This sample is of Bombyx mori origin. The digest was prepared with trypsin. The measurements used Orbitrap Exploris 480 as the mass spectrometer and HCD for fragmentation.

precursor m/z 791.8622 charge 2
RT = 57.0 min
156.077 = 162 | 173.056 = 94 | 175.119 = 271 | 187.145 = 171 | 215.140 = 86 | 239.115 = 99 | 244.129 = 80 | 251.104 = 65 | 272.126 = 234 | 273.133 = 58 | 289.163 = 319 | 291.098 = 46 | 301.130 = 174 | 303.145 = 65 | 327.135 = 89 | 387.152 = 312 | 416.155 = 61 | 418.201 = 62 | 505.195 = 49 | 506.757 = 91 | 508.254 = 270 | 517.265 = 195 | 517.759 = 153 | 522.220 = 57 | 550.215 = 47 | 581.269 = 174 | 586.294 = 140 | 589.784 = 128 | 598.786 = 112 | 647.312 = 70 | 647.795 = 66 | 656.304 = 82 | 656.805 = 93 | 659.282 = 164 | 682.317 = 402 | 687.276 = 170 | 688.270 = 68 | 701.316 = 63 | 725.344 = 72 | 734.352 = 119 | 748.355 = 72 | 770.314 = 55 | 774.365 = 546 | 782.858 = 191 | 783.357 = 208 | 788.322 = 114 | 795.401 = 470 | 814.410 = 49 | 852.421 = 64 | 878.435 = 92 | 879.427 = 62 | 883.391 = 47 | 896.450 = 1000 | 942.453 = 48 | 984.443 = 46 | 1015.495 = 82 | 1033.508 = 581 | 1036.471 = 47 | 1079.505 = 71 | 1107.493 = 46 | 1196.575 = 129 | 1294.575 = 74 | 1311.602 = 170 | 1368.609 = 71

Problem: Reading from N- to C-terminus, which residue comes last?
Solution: Arginine (R).

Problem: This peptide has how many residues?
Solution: Peptide length = 13 residues.

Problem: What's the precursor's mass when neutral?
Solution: It comes to 1581.710 Da, via (m/z − 1.00728) × 2.

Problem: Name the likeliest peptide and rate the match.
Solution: DGVDYHTLTYENR (confidence 99%)

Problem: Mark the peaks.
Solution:
175.119: y1
289.163: y2
581.269: y4
682.317: y5
795.401: y6
896.450: y7
1033.508: y8
1196.575: y9
598.786: y9 2+
1311.602: y10
656.304: y10 2+
734.352: y12 2+
173.056: b2
272.126: b3
387.152: b4
550.215: b5
687.276: b6
788.322: b7
878.435: y7-H2O
879.427: y7-NH3
1015.495: y8-H2O
508.254: y8-H2O 2+
589.784: y9-H2O 2+
725.344: y12-H2O 2+
770.314: b7-H2O
883.391: b8-H2O
984.443: b9-H2O
244.129: a3
522.220: a5
659.282: a6
782.858: precursor-H2O 2+
187.145: int(TL-CO)
215.140: int(TL)
239.115: int(HT)
273.133: int(YH-CO)
301.130: int(YH)
416.155: int(DYH)
656.805: y10 2+ isotope
783.357: precursor-H2O 2+ isotope